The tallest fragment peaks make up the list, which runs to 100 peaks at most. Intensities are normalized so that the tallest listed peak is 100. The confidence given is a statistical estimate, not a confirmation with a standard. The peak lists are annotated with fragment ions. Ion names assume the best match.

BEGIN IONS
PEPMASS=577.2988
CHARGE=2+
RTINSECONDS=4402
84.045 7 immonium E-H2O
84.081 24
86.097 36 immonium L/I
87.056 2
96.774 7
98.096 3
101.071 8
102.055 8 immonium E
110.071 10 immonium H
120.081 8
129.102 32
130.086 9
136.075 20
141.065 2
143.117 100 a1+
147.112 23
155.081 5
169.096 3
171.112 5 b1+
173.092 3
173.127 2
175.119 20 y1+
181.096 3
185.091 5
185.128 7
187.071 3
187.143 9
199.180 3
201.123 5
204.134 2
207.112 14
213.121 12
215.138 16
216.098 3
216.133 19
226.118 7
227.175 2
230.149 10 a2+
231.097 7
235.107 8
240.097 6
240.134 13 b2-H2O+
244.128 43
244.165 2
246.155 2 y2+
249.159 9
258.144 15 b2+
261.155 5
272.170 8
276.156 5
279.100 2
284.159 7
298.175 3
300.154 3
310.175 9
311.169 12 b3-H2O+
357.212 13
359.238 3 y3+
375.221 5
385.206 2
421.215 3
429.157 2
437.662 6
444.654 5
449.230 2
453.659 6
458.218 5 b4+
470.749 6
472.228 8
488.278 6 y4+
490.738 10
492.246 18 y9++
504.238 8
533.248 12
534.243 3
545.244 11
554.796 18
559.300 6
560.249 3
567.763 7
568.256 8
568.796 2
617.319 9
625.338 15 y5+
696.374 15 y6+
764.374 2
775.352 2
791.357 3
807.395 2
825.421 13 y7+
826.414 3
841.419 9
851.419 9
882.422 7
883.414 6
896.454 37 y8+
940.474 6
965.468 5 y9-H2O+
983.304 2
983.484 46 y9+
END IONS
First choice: (cam)-ISAEAHELAR
Probability correct: 0.75
Other contenders: none found

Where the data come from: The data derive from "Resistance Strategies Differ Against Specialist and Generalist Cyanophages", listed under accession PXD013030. Sample details: organism: Synechococcus; treatment: cyanophage infection. Enzyme used for proteolysis: trypsin. For these measurements the instrument was Q Exactive and fragmentation was done by HCD.